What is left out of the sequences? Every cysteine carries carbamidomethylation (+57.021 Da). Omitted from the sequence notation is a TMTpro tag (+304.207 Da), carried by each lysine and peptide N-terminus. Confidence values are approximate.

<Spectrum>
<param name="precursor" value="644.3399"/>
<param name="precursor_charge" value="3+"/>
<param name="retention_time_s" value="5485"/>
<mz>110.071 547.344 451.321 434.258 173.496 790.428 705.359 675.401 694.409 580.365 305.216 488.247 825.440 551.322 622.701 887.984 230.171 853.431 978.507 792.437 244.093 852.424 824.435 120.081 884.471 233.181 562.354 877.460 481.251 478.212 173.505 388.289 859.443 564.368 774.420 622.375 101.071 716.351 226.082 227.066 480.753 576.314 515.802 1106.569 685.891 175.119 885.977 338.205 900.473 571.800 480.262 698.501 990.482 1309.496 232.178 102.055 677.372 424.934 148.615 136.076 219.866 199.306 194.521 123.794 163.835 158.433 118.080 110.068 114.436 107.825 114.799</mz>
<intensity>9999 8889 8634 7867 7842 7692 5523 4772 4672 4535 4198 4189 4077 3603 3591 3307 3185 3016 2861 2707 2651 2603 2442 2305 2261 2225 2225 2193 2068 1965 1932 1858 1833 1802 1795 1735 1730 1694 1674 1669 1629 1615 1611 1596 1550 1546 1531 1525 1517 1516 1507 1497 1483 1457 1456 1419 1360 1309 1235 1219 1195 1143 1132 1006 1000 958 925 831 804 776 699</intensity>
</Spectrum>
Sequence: ELQDSTQMNEK
Chance of being right: 0.99
Mods: only the fixed ones | Chemical formula: C68[13C]14H137N17[15N]4O29S | Mass error: +0.8 ppm | Bond coverage: 10 of 10 | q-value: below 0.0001 | From protein: Cullin-2 (Cul2, Q9D4H8) | Protein positions: 598-608 | Taxon: Mus musculus
Interpreted peaks:
mz,ion
547.344,b_2
451.321,y_1
434.258,b_1
790.428,b_4
675.401,b_3
694.409,y_3
580.365,y_2
305.216,whole tag
825.440,y_4
978.507,b_6
562.354,y_2-H2O
877.460,b_5
859.443,b_5-H2O
101.071,imm Q
1106.569,b_7
102.055,imm E

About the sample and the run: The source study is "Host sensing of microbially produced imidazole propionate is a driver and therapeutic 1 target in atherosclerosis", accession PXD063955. Sample source (organism): Mus musculus. Peptides were produced with trypsin as the protease. Setup: Orbitrap Fusion, HCD.